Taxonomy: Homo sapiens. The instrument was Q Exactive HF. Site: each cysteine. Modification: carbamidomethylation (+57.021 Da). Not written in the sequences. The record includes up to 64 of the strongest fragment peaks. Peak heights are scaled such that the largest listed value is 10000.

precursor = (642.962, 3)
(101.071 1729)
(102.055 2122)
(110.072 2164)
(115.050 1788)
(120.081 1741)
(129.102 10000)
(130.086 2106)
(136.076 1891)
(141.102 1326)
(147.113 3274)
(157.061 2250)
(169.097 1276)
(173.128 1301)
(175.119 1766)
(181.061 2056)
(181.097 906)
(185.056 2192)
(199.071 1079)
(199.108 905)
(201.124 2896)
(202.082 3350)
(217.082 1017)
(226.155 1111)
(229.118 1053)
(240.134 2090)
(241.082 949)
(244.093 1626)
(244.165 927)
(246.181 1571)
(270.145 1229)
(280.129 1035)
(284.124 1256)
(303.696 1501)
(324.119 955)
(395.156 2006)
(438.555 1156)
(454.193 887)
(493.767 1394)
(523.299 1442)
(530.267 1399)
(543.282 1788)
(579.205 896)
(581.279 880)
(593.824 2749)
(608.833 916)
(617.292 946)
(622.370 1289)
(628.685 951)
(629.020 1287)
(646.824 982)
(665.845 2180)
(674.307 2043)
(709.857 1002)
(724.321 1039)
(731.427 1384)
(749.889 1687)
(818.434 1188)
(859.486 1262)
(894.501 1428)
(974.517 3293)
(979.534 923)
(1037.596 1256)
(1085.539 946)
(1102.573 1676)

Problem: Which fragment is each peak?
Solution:
- y1, 147.11
- y2, 246.18
- y3(2+), 173.13
- y6, 731.43
- y7, 859.49
- y8, 974.52
- y9, 1102.57
- y11(2+), 665.85
- b2, 202.08
- y1-18, 129.10
- y1-17, 130.09
- y9-17, 1085.54
- y9-17(2+), 543.28
- y13-98(2+), 749.89
- b2-17, 185.06
- imm. Q, 101.07
- imm. E, 102.06

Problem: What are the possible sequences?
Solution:
* SNES[Phospho]VDIQDQEEKVVK (confidence 0.98)

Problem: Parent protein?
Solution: Telomere-associated protein RIF1 (RIF1, Q5UIP0), residues 1576 to 1591.